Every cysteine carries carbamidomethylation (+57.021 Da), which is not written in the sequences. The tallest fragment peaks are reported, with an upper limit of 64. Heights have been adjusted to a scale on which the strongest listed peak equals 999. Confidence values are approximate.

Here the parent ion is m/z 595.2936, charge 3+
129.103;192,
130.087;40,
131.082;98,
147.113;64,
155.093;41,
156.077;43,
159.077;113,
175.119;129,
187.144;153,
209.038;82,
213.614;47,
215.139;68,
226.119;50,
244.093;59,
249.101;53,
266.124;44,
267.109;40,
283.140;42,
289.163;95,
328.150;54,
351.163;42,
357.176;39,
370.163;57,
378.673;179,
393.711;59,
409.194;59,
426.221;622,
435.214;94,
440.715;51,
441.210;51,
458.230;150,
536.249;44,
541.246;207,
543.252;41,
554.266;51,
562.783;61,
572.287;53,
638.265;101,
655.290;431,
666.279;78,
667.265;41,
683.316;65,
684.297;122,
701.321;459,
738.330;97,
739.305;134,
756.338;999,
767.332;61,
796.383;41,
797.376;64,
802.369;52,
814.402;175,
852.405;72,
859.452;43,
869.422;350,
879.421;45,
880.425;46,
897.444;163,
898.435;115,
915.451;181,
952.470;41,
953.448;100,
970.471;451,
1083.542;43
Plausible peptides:
  GTGNKNEITITNDHNR (99%)
Modifications: none | Theoretical neutral mass: 1782.8609 Da | Matched intensity: 83% | Cleavages seen: 11 of 15 | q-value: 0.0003 | Order taken from the database: G1-T2, G3-K5, N6-E7
Peak labels: {"a2": 131.08, "b2": 159.08, "y1": 175.12, "internal IT-28": 187.14, "y3^2+": 213.61, "internal IT": 215.14, "internal NE": 244.09, "y2": 289.16, "y5^2+": 328.15, "b7^2+": 351.16, "internal NEI": 357.18, "y6-17^2+": 370.16, "y6^2+": 378.67, "y3-17": 409.19, "y3": 426.22, "y7^2+": 435.21, "b5-17": 441.21, "b5": 458.23, "y4": 541.25, "b6-18": 554.27, "y5-17": 638.27, "y5": 655.29, "b7-18": 683.32, "b7-17": 684.30, "b7": 701.32, "y6-18": 738.33, "y6-17": 739.31, "y6": 756.34, "b8-18": 796.38, "b8-17": 797.38, "b8": 814.40, "y7-17": 852.41, "y7": 869.42, "b9-18": 897.44, "b9-17": 898.44, "b9": 915.45, "y8-18": 952.47, "y8-17": 953.45, "y8": 970.47, "y9": 1083.54}

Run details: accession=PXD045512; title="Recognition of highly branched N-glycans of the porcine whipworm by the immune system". Organism of origin: Trichuris suis. SDS-PAGE band excised, reduced, alkylated, in-gel trypsin digestion; nano-LC on Acclaim PepMap C18 (25 cm) with acetonitrile/formic acid gradient; Q Exactive HF Orbitrap, positive mode, top-10 HCD data-dependent acquisition. Protease for the digest: trypsin.